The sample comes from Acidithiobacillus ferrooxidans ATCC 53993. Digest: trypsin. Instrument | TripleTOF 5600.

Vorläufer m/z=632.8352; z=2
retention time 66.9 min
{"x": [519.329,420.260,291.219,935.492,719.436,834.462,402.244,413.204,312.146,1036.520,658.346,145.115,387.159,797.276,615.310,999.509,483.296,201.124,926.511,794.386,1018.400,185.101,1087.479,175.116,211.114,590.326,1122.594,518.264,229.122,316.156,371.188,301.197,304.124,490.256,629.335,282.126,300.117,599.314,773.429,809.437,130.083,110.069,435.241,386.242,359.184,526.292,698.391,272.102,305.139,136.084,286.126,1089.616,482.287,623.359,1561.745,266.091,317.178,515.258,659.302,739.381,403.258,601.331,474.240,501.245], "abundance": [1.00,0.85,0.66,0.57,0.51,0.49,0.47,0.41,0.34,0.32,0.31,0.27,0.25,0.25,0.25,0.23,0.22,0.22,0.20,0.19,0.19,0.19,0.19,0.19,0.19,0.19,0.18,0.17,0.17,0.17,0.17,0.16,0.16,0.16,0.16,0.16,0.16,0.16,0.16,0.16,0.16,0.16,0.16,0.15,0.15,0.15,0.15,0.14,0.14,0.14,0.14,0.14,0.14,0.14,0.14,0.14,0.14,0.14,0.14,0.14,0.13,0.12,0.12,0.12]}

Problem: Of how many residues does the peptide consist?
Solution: Peptide length = 10 residues.

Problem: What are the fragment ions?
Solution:
291.219,y1 +K[+144.1021]
420.260,y2 +E
519.329,y3 +V
719.436,y5 +SI
834.462,y6 +D
229.122,b2 +[+42.0106]-SV
402.244,y2-H2O
413.204,b4-H2O
201.124,a2

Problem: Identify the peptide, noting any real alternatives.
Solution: [+42.0106]-SVTTDSIVEK[+144.1021] [high, 99%]

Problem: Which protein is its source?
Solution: dTDP-glucose 4,6-dehydratase (rfbB, A0A2W1KL37), residues 2 to 11.

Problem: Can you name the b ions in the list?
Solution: b2.

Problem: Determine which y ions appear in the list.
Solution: y1, y2, y3, y5 and y6.